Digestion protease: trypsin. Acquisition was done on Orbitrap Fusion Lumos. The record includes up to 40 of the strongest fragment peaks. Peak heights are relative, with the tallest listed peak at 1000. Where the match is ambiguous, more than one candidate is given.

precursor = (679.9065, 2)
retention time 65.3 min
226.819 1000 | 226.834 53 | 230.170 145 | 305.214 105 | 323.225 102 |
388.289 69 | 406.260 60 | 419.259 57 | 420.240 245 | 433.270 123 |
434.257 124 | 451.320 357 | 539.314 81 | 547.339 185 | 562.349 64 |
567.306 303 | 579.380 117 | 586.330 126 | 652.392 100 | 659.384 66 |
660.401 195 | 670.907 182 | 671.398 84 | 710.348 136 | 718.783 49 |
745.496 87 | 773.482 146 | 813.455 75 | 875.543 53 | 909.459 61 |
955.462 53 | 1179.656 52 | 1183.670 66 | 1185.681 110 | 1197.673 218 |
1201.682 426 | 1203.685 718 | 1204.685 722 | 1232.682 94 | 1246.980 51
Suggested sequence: (tmtpro)-GALNIPNLSR
Estimated confidence: 90%
Other candidates: nothing close
Mods: a TMTpro tag on the N-terminus
Formula: C53[13C]7H104N16[15N]2O17
Precursor mass error: -1.3 ppm
Cleavages seen: 4 of 9
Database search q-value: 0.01
Measured neutral mass: 1357.798 Da
Stretches of unproven order: G1-A2, P6-R10
Fragment assignments:
226.819 1000 (?) | 226.834 53 (?) | 230.170 145 (?) | 305.214 105 (cleaved tag) | 323.225 102 (?) |
388.289 69 (?) | 406.260 60 (?) | 419.259 57 (?) | 420.240 245 (?) | 433.270 123 (b2) |
434.257 124 (?) | 451.320 357 (?) | 539.314 81 (?) | 547.339 185 (?) | 562.349 64 (?) |
567.306 303 (?) | 579.380 117 (?) | 586.330 126 (y5) | 652.392 100 (?) | 659.384 66 (?) |
660.401 195 (b4) | 670.907 182 (precursor-18^2) | 671.398 84 (precursor-17^2) | 710.348 136 (?) | 718.783 49 (?) |
745.496 87 (?) | 773.482 146 (b5) | 813.455 75 (y7) | 875.543 53 (?) | 909.459 61 (?) |
955.462 53 (?) | 1179.656 52 (?) | 1183.670 66 (?) | 1185.681 110 (?) | 1197.673 218 (?) |
1201.682 426 (?) | 1203.685 718 (?) | 1204.685 722 (?) | 1232.682 94 (?) | 1246.980 51 (?)